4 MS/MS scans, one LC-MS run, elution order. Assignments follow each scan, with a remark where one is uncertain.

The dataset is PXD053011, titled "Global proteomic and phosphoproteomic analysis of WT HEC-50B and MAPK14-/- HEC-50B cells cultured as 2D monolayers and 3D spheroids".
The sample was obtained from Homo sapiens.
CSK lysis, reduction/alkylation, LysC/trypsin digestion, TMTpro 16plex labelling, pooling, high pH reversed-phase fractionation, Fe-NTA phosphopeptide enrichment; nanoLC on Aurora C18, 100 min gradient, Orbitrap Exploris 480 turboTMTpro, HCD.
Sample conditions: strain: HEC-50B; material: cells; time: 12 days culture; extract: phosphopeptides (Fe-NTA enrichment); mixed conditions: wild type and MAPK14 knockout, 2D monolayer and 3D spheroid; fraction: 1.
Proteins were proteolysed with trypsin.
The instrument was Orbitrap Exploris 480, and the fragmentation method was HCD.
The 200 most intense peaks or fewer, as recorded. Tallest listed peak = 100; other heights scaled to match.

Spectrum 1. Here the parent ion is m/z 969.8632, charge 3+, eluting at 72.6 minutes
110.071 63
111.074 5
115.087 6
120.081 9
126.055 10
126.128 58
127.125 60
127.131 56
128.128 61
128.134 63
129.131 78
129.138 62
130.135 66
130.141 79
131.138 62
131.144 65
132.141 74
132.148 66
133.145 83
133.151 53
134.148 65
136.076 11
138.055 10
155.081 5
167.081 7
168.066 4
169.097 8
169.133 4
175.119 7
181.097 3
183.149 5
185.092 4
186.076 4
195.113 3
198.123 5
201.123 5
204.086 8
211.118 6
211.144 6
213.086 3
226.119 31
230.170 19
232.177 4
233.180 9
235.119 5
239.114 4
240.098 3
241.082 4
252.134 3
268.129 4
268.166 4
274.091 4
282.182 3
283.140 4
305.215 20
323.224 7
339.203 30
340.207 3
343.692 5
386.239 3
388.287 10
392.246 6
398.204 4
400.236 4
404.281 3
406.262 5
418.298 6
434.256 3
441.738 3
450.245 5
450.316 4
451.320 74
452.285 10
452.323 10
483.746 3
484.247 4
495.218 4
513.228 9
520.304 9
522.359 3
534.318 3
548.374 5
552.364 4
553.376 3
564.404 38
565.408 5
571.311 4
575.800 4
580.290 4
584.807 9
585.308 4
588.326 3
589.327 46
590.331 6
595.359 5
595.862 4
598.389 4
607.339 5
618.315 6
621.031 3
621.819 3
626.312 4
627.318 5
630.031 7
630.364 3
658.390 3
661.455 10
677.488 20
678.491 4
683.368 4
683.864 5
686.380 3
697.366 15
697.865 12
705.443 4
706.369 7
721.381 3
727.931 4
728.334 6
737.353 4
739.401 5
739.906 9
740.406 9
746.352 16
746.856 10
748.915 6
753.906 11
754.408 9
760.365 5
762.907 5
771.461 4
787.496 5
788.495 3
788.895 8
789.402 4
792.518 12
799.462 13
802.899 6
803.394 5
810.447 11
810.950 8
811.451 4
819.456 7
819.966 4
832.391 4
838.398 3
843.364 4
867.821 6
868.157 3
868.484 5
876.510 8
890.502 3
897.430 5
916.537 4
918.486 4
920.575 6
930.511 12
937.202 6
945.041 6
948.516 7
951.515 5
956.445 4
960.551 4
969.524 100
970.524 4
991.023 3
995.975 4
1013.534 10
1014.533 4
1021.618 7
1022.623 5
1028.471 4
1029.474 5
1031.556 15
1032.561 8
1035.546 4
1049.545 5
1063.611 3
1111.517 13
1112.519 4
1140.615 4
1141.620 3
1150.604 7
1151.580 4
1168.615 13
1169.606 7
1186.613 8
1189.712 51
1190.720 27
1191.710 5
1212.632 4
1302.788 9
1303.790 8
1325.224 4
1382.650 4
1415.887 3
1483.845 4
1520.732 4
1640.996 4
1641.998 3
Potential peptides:
- [TMTpro]-SQS[Phospho]PLMTHPQILPATQDILK[TMTpro] at M+1 | 0.99
Mods: a TMTpro tag on the N-terminus, phosphorylation on S3 and a TMTpro tag on K20
Elemental formula: C114[13C]14H215N28[15N]4O39PS
Monoisotopic mass: 2905.5634 Da
Intensity explained: 77%
Labelled peaks:
m/z 451.320: y1
m/z 564.404: y2
m/z 677.488: y3
m/z 792.518: y4
m/z 920.575: y5
m/z 1021.618: y6
m/z 1189.712: y8
m/z 595.359: y8²⁺
m/z 1302.788: y9
m/z 1415.887: y10
m/z 1640.996: y12
m/z 392.246: b1
m/z 520.304: b2
m/z 897.430: b5
m/z 1028.471: b6
m/z 746.352: b10²⁺
m/z 802.899: b11²⁺
m/z 589.327: b3-H3PO4
m/z 686.380: b4-H3PO4
m/z 799.462: b5-H3PO4
m/z 930.511: b6-H3PO4
m/z 1031.556: b7-H3PO4
m/z 1111.517: b7-H2O
m/z 1168.615: b8-H3PO4
m/z 584.807: b8-H3PO4²⁺
m/z 697.366: b10-H3PO4²⁺
m/z 737.353: b10-H2O²⁺
m/z 753.906: b11-H3PO4²⁺
m/z 810.447: b12-H3PO4²⁺
m/z 969.524: precursor³⁺
m/z 169.097: int PA
m/z 183.149: int PL-CO
m/z 198.123: int PQ-CO
m/z 211.118: int TH-CO
m/z 211.144: int PL
m/z 226.119: int PQ
m/z 235.119: int HP
m/z 239.114: int TH
m/z 282.182: int LPA
m/z 339.203: int PQI
m/z 398.204: int PATQ
m/z 452.285: int PQIL
m/z 513.228: int PATQD
m/z 580.290: int PLMTH
m/z 626.312: int PATQDI
m/z 110.071: imm(H)
m/z 305.215: intact tag
m/z 126.128: reporter ion
m/z 127.125: reporter ion
m/z 127.131: reporter ion
m/z 128.128: reporter ion
m/z 128.134: reporter ion
m/z 129.131: reporter ion
m/z 129.138: reporter ion
m/z 130.135: reporter ion
m/z 130.141: reporter ion
m/z 131.138: reporter ion
m/z 131.144: reporter ion
m/z 132.141: reporter ion
m/z 132.148: reporter ion
m/z 133.145: reporter ion
m/z 133.151: reporter ion
m/z 134.148: reporter ion
m/z 111.074: imm(H)+i
m/z 340.207: int PQI+i
m/z 452.323: y1+i
m/z 565.408: y2+i
m/z 585.308: b8-H3PO4²⁺+i
m/z 590.331: b3-H3PO4+i
m/z 595.862: y8²⁺+i
m/z 627.318: int PATQDI+i
m/z 678.491: y3+i
m/z 697.865: b10-H3PO4²⁺+i
m/z 746.856: b10²⁺+i
m/z 754.408: b11-H3PO4²⁺+i
m/z 803.394: b11²⁺+i
m/z 810.950: b12-H3PO4²⁺+i
m/z 811.451: b12-H3PO4²⁺+2i
m/z 1022.623: y6+i
m/z 1029.474: b6+i
m/z 1032.561: b7-H3PO4+i
m/z 1112.519: b7-H2O+i
m/z 1190.720: y8+i
m/z 1303.790: y9+i
m/z 1641.998: y12+i

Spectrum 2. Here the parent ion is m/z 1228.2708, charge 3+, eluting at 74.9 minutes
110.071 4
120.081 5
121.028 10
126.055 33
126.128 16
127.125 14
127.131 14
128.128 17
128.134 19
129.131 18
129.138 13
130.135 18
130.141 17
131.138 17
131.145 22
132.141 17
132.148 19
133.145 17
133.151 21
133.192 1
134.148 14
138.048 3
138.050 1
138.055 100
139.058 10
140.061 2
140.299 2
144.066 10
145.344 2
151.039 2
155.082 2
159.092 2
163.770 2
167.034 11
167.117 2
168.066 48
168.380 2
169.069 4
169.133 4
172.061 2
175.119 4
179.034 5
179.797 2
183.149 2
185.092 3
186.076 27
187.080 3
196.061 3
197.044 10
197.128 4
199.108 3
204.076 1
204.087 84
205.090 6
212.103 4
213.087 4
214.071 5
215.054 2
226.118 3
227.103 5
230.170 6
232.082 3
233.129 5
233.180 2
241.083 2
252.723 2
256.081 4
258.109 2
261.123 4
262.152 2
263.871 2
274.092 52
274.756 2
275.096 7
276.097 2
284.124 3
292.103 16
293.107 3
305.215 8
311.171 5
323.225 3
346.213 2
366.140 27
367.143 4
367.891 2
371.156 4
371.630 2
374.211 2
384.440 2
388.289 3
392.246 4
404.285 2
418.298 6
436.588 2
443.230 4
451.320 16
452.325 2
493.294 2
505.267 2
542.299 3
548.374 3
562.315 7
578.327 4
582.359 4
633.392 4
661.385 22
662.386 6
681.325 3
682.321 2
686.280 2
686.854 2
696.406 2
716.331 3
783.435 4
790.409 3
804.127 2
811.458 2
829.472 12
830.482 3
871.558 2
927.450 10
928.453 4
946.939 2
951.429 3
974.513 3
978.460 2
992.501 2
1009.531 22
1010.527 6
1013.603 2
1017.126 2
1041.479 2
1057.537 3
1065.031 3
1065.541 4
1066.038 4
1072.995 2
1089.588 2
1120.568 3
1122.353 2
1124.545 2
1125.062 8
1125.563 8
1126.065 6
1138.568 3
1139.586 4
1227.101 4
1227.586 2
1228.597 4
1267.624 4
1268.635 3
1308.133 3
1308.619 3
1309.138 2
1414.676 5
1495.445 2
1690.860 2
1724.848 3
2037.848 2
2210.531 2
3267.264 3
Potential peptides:
- [TMTpro]-STS[Phospho]VPAPYISVTPDASPNVFEEPESNMK[TMTpro] at M+1 | 0.98
Mods: a TMTpro tag on the N-terminus, phosphorylation on S3 and a TMTpro tag on K28
Elemental formula: C147[13C]14H252N33[15N]4O56PS
Monoisotopic mass: 3680.7818 Da
Intensity explained: 37%
Labelled peaks:
m/z 451.320: y1
m/z 582.359: y2
m/z 696.406: y3
m/z 783.435: y4
m/z 1009.531: y6
m/z 505.267: y6²⁺
m/z 1138.568: y7
m/z 1267.624: y8
m/z 1414.676: y9
m/z 1724.848: y12
m/z 392.246: b1
m/z 493.294: b2
m/z 927.450: b6
m/z 992.501: y6-NH3
m/z 1120.568: y7-H2O
m/z 562.315: b3-H3PO4
m/z 661.385: b4-H3PO4
m/z 829.472: b6-H3PO4
m/z 1089.588: b8-H3PO4
m/z 120.081: imm(F)
m/z 305.215: intact tag
m/z 126.128: reporter ion
m/z 127.125: reporter ion
m/z 127.131: reporter ion
m/z 128.128: reporter ion
m/z 128.134: reporter ion
m/z 129.131: reporter ion
m/z 129.138: reporter ion
m/z 130.135: reporter ion
m/z 130.141: reporter ion
m/z 131.138: reporter ion
m/z 131.145: reporter ion
m/z 132.141: reporter ion
m/z 132.148: reporter ion
m/z 133.145: reporter ion
m/z 133.151: reporter ion
m/z 134.148: reporter ion
m/z 452.325: y1+i
m/z 662.386: b4-H3PO4+i
m/z 830.482: b6-H3PO4+i
m/z 928.453: b6+i
m/z 1010.527: y6+i
m/z 1268.635: y8+i

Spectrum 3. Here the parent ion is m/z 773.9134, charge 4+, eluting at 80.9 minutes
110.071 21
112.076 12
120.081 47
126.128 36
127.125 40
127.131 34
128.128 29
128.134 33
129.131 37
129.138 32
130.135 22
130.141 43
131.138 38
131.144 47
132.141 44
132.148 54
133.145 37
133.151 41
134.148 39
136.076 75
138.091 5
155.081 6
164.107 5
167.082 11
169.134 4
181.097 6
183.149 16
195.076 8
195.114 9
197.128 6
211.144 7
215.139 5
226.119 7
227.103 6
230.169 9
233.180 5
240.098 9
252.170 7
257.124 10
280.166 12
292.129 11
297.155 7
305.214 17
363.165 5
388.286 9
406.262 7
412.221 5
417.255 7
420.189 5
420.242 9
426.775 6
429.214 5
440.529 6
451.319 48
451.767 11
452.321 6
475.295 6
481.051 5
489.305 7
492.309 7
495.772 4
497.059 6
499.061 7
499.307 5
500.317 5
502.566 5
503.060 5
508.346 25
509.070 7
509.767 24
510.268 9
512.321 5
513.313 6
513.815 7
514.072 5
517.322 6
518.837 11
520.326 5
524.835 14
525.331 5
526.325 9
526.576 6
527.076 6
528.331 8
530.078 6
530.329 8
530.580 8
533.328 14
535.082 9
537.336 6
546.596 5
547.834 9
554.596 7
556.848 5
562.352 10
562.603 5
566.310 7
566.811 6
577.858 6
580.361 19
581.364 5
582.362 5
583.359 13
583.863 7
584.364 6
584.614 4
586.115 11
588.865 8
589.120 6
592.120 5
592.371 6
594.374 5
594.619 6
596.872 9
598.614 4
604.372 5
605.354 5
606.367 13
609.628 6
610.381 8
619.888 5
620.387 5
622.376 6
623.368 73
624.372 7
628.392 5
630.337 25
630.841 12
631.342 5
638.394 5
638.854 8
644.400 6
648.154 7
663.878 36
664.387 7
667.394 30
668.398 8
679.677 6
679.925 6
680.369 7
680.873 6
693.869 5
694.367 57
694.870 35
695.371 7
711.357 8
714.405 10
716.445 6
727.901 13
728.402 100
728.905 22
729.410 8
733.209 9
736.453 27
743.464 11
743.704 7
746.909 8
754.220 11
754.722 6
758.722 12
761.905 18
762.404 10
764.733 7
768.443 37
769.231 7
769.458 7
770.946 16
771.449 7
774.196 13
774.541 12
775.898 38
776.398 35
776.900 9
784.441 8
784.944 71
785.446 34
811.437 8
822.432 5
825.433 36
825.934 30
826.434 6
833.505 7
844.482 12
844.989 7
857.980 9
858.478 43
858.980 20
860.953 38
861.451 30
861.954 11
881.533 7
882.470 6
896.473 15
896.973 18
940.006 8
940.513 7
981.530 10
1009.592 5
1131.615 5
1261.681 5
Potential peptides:
- [TMTpro]-DQYLGHLQQYVAAYQQLTSEK[TMTpro] at M+1 | 0.90
Mods: a TMTpro tag on the N-terminus and a TMTpro tag on K21
Elemental formula: C127[13C]14H217N31[15N]4O42
Monoisotopic mass: 3090.6271 Da
Intensity explained: 48%
Labelled peaks:
m/z 451.319: y1
m/z 580.361: y2
m/z 667.394: y3
m/z 768.443: y4
m/z 881.533: y5
m/z 1009.592: y6
m/z 420.242: b1
m/z 711.357: b3
m/z 509.767: b6²⁺
m/z 1131.615: b7
m/z 566.310: b7²⁺
m/z 630.337: b8²⁺
m/z 694.367: b9²⁺
m/z 775.898: b10²⁺
m/z 825.433: b11²⁺
m/z 860.953: b12²⁺
m/z 896.473: b13²⁺
m/z 562.352: y2-H2O
m/z 363.165: int AYQ
m/z 420.189: int QQY
m/z 110.071: imm(H)
m/z 136.076: imm(Y)
m/z 305.214: intact tag
m/z 126.128: reporter ion
m/z 127.125: reporter ion
m/z 127.131: reporter ion
m/z 128.128: reporter ion
m/z 128.134: reporter ion
m/z 129.131: reporter ion
m/z 129.138: reporter ion
m/z 130.135: reporter ion
m/z 130.141: reporter ion
m/z 131.138: reporter ion
m/z 131.144: reporter ion
m/z 132.141: reporter ion
m/z 132.148: reporter ion
m/z 133.145: reporter ion
m/z 133.151: reporter ion
m/z 134.148: reporter ion
m/z 452.321: y1+i
m/z 510.268: b6²⁺+i
m/z 566.811: b7²⁺+i
m/z 581.364: y2+i
m/z 630.841: b8²⁺+i
m/z 631.342: b8²⁺+2i
m/z 668.398: y3+i
m/z 694.870: b9²⁺+i
m/z 695.371: b9²⁺+2i
m/z 776.398: b10²⁺+i
m/z 776.900: b10²⁺+2i
m/z 825.934: b11²⁺+i
m/z 826.434: b11²⁺+2i
m/z 861.451: b12²⁺+i
m/z 861.954: b12²⁺+2i
m/z 896.973: b13²⁺+i

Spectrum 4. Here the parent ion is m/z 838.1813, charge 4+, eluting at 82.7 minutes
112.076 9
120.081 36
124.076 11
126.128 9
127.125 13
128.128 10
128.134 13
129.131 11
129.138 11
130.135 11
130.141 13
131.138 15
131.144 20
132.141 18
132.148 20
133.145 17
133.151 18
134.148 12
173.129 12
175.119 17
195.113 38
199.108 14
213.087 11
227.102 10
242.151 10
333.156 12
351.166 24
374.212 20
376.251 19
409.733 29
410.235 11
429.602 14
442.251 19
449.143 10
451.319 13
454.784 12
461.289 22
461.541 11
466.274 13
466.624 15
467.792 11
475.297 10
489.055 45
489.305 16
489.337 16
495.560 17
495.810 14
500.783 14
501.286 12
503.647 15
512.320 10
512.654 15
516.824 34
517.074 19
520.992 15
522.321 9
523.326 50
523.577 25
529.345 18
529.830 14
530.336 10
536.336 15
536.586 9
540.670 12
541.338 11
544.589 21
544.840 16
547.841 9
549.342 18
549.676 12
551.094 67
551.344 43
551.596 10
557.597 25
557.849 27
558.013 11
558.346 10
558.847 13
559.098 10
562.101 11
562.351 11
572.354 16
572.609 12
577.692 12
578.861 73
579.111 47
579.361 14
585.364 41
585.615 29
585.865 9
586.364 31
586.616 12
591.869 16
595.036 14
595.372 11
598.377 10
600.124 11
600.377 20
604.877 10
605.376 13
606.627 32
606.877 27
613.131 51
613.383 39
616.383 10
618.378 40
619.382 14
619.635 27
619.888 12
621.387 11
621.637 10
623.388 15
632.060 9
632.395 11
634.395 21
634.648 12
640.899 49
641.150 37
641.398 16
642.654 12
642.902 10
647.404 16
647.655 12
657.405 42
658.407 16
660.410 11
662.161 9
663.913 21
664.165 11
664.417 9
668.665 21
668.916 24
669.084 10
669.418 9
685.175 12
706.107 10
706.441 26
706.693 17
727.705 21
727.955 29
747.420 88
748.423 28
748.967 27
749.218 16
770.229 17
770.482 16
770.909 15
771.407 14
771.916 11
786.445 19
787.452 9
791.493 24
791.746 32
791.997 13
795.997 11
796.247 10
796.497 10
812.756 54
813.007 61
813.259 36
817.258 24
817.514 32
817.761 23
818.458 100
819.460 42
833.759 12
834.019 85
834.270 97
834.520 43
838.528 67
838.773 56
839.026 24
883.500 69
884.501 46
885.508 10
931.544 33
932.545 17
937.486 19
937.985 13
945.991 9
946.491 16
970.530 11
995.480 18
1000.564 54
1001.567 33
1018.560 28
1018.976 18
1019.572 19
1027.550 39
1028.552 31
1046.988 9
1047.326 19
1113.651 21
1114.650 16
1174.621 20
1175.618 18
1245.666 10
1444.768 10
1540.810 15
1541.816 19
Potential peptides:
- [TMTpro]-ALEEALSIQT[Phospho]PPSSPPTAFGSPEGAGALLR at M+1 | 0.40
- [TMTpro]-ALEEALSIQTPPSS[Phospho]PPTAFGSPEGAGALLR at M+1 | 0.25
- [TMTpro]-ALEEALS[Phospho]IQTPPSSPPTAFGSPEGAGALLR at M+1 | 0.25
- [TMTpro]-ALEEALSIQTPPS[Phospho]SPPTAFGSPEGAGALLR at M+1 | 0.05
Localization is not certain.
Labelled peaks (first sequence):
m/z 175.119: y1
m/z 529.345: y5
m/z 600.377: y6
m/z 657.405: y7
m/z 786.445: y8
m/z 883.500: y9
m/z 442.251: y9²⁺
m/z 970.530: y10
m/z 1027.550: y11
m/z 1174.621: y12
m/z 1245.666: y13
m/z 1540.810: y16
m/z 770.909: y16²⁺
m/z 376.251: b1
m/z 489.337: b2
m/z 618.378: b3
m/z 747.420: b4
m/z 818.458: b5
m/z 931.544: b6
m/z 512.320: y5-NH3
m/z 945.991: y20-H2O²⁺
m/z 1000.564: b7-H2O
m/z 1113.651: b8-H2O
m/z 242.151: int GAL
m/z 120.081: imm(F)
m/z 126.128: reporter ion
m/z 127.125: reporter ion
m/z 128.128: reporter ion
m/z 128.134: reporter ion
m/z 129.131: reporter ion
m/z 129.138: reporter ion
m/z 130.135: reporter ion
m/z 130.141: reporter ion
m/z 131.138: reporter ion
m/z 131.144: reporter ion
m/z 132.141: reporter ion
m/z 132.148: reporter ion
m/z 133.145: reporter ion
m/z 133.151: reporter ion
m/z 134.148: reporter ion
m/z 619.382: b3+i
m/z 658.407: y7+i
m/z 748.423: b4+i
m/z 771.407: y16²⁺+i
m/z 787.452: y8+i
m/z 819.460: b5+i
m/z 884.501: y9+i
m/z 885.508: y9+2i
m/z 932.545: b6+i
m/z 946.491: y20-H2O²⁺+i
m/z 1001.567: b7-H2O+i
m/z 1028.552: y11+i
m/z 1114.650: b8-H2O+i
m/z 1175.618: y12+i
m/z 1541.816: y16+i